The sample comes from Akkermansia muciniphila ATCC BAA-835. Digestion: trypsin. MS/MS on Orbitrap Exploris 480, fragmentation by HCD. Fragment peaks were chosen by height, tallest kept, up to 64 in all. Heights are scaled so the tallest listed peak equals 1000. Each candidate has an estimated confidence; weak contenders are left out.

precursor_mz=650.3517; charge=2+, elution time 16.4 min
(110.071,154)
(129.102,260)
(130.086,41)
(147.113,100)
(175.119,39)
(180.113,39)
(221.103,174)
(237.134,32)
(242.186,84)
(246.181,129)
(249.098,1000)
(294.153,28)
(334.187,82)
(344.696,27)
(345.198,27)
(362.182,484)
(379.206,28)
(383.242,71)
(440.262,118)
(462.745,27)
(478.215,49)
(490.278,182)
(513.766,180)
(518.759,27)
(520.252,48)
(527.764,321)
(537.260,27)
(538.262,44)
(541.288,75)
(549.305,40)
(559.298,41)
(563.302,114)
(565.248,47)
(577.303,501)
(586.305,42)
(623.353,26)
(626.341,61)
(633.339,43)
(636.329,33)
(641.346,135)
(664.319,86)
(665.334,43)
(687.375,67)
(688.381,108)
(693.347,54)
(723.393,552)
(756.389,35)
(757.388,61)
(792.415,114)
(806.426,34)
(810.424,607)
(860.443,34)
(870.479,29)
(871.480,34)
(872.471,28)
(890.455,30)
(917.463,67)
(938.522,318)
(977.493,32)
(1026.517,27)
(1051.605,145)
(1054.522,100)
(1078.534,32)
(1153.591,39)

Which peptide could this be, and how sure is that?
#1 (-17.03)-QHLKSPWGHVK [99%]

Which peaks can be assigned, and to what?
147.113 → y1
246.181 → y2
383.242 → y3
440.262 → y4
626.341 → y5
723.393 → y6
810.424 → y7
938.522 → y8
1051.605 → y9
249.098 → b2
362.182 → b3
490.278 → b4
860.443 → b7
917.463 → b8
1054.522 → b9
527.764 → b9++
1153.591 → b10
129.102 → y1-H2O
130.086 → y1-NH3
792.415 → y7-H2O
559.298 → b5-H2O
518.759 → b9-H2O++
221.103 → a2
334.187 → a3
641.346 → p-H2O++
237.134 → int HV
242.186 → int LK
110.071 → imm. H